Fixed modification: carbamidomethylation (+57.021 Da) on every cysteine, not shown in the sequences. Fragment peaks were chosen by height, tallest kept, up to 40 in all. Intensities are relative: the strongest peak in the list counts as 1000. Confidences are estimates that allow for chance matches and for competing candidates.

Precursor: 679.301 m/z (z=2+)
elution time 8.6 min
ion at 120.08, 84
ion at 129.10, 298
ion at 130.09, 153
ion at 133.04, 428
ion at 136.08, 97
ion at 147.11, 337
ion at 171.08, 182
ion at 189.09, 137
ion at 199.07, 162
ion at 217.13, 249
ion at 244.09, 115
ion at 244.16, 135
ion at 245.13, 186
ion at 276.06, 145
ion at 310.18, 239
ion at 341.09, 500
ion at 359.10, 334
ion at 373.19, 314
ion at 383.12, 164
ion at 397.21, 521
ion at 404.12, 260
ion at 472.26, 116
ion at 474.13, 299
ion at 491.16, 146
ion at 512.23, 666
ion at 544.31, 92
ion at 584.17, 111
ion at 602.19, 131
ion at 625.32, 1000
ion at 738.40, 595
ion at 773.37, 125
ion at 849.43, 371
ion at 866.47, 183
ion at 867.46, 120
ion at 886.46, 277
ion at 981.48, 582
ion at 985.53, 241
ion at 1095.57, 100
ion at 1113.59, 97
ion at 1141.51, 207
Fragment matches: 147.11 = y1 +K | 310.18 = y2 +Y | 397.21 = y3 +S | 512.23 = y4 +D | 625.32 = y5 +L | 738.40 = y6 +I | 866.47 = y7 +Q | 981.48 = y8 +D | 1141.51 = y9 +C | 129.10 = y1-H2O | 130.09 = y1-NH3 | 849.43 = y7-NH3 | 199.07 = b2-H2O | 359.10 = b3-H2O | 474.13 = b4-H2O | 602.19 = b5-H2O | 189.09 = a2 | 244.09 = int DQ | 276.06 = int CD | 404.12 = int CDQ | 491.16 = int SCDQ | 133.04 = C(cam) immonium | 136.08 = Y immonium
Candidates, best first:
1) ESCDQILDSYK (99%)
Mods: only the fixed ones
Theoretical neutral mass: 1356.5867 Da
Share of listed intensity explained: 71%
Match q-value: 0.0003
Neutral mass: 1356.587 Da
Order not shown by the fragments: E1-S2

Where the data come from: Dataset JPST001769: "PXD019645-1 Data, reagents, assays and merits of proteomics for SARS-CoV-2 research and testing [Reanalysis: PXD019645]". For digestion, trypsin was used. The instrument in this experiment was Orbitrap Fusion Lumos.